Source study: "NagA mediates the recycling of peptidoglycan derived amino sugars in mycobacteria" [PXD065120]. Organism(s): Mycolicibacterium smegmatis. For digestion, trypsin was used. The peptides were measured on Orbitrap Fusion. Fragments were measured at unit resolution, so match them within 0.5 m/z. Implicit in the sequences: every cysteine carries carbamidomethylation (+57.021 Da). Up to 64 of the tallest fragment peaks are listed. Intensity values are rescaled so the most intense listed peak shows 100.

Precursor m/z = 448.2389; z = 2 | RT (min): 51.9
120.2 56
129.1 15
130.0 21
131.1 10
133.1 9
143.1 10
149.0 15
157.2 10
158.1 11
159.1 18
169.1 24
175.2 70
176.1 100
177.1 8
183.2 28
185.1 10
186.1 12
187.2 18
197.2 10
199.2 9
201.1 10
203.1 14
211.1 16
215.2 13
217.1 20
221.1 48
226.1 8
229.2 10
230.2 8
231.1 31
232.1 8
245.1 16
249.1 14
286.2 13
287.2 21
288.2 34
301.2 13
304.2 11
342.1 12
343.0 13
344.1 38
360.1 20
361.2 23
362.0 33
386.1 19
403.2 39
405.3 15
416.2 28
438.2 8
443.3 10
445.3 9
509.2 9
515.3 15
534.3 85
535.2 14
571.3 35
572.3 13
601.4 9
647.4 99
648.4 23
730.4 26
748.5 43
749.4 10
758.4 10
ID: FTLMVER - 99%
Modified residues: none | Elemental formula: C40H66N10O11S | Monoisotopic mass: 894.4633 Da | Intensity explained: 40% | Bond coverage: 6 of 6 | Protein: Pyridoxamine 5'-phosphate oxidase-related, FMN-binding protein (MSMEI_5565, I7FL29) | Observed mass: 894.463 Da | Residues the ladder does not order: none
Ion assignments:
- y1, 175.2
- y2, 304.2
- y3, 403.2
- y4, 534.3
- y5, 647.4
- y6, 748.5
- b2, 249.1
- y1-H2O, 157.2
- y2-H2O, 286.2
- y6-H2O, 730.4
- b2-H2O, 231.1
- b3-H2O, 344.1
- a2, 221.1
- y4 iso1, 535.2
- y5 iso1, 648.4
- y6 iso1, 749.4